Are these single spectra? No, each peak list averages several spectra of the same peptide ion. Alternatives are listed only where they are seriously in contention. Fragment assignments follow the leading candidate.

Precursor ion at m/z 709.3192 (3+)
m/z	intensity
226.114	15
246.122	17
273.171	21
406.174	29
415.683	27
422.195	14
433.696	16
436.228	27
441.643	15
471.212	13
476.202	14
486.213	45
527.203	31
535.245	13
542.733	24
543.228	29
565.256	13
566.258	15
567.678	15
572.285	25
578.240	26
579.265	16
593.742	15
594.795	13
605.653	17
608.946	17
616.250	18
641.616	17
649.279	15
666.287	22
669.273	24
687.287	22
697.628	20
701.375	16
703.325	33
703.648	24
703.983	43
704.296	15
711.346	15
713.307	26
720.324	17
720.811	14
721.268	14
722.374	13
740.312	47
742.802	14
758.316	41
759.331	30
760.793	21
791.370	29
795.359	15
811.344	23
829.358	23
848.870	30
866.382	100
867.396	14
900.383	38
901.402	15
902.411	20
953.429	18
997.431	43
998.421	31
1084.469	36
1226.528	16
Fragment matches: 572.285: y4; 703.325: y5 +M; 866.382: y6 +Y; 433.696: y6^2; 997.431: y7 +M; 1084.469: y8 +S; 542.733: y8^2; 578.240: y9^2 +A; 1226.528: y10 +A; 649.279: y11^2 +A; 720.324: y13^2 +AA; 791.370: y15^2 +AA; 848.870: y16^2 +D; 608.946: y17^3 +K; 666.287: y19^3 +GD; 616.250: b6; 687.287: b7 +A; 758.316: b8 +A; 829.358: b9 +A; 900.383: b10 +A; 486.213: b11^2 +A; 565.256: b13^2 +AS; 527.203: b5-H2O; 669.273: b7-H2O; 740.312: b8-H2O; 811.344: b9-H2O; 406.174: b9-H2O^2; 953.429: b11-H2O; 703.648: precursor-NH3^3; 543.228: y8^2 13C; 703.983: precursor-NH3^3 13C; 759.331: b8 13C; 867.396: y6 13C; 998.421: y7 13C
ID: EGDKDAAAAAAASMYMHYPR (prob. 99%)
Matched intensity: 66%

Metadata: Taxon: Zea mays. Precursor fragmentation: CID.